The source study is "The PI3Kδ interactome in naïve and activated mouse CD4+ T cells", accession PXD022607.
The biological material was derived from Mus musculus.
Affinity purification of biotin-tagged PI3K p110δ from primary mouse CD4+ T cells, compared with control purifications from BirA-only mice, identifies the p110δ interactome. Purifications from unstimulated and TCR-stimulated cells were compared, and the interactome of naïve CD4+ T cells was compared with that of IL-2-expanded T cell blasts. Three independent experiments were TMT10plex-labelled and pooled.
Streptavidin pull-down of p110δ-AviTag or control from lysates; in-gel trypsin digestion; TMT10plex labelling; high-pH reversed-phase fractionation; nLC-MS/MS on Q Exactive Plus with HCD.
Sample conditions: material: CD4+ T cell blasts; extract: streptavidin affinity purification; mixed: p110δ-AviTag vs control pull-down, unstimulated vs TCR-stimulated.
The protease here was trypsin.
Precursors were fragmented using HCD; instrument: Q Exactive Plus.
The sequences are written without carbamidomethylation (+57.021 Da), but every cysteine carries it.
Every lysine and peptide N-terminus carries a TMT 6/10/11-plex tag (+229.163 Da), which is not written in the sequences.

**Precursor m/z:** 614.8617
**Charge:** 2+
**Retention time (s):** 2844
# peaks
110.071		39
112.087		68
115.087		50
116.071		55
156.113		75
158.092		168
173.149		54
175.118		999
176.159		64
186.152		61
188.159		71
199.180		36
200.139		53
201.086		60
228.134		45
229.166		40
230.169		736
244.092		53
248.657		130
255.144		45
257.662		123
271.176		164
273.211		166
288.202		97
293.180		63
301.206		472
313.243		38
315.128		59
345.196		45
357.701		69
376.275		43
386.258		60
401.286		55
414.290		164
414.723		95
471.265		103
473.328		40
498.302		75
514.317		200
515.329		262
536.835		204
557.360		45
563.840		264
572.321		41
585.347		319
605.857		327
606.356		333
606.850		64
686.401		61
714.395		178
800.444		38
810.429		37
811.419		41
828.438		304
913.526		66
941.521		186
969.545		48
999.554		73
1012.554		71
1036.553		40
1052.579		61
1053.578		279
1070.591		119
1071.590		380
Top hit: VGQAQDILR, probability 98%
Modified residues: only the fixed ones; Formula: C50[13C]4H94N15[15N]O16; Matched intensity: 45%; Cleavages seen: 5 of 8; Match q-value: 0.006; Source protein: Docking protein 1 (Dok1, P97465); Location: 258-266; Species: Mus musculus
Assigned peaks:
175.12  y1
230.17  intact tag
606.36  p-H2O^2 isotope
605.86  p-H2O^2
828.44  b6
514.32  b3
941.52  b7
158.09  y1-NH3
271.18  y2-NH3
288.20  y2
498.30  y4-H2O
112.09  imm. R-NH3
913.53  a7
386.26  b2
315.13  internal AQD
401.29  y3
811.42  b6-NH3
800.44  a6
810.43  b6-H2O